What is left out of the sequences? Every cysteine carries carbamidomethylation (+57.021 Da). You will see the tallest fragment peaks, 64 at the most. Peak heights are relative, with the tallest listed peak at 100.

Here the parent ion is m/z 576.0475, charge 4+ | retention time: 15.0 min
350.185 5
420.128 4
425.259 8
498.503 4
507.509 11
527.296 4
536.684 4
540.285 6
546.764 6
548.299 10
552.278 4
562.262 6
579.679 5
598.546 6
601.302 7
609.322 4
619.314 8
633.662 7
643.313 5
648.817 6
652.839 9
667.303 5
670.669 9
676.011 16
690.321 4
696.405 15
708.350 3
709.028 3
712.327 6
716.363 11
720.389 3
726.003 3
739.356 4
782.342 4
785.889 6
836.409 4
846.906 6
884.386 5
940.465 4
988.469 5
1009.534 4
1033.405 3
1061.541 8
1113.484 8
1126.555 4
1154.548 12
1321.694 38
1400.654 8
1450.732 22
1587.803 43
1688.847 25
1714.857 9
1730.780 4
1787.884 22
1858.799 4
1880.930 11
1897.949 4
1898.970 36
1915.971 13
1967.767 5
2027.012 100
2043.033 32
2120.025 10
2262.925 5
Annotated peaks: y3 +HLR (425.259); y6 +SAI (696.405); y9^2+ +RQD (548.299); y11 +PE (1321.694); y12 +E (1450.732); y13 +H (1587.803); y14 +T (1688.847); y15 +V (1787.884); y16 +Q (1915.971); b15^2+ (846.906); y11-NH3^2+ (652.839); y13-NH3^2+ (785.889); y14-NH3^2+ (836.409); y16-H2O (1897.949); y16-NH3 (1898.970); y17-NH3 (2027.012)
Possible peptides:
* GSIQQVTHEPERQDSAIHLR - 0.99
Chemical formula: C96H157N33O33
Calculated mass: 2300.1622 Da
Precursor error: -0.5 ppm
Share of listed intensity explained: 54%
Cleavages seen: 10 of 19
Source protein: Meteorin-like protein (METRNL, Q641Q3)
Taxon: Homo sapiens
Neutral mass: 2300.161 Da
Order not shown by the fragments: G1-Q4, P10-E11, R12-D14, A16-I17, H18-R20

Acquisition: The specimen is from Homo sapiens. The peptides result from digestion with trypsin. Which instrument? maXis.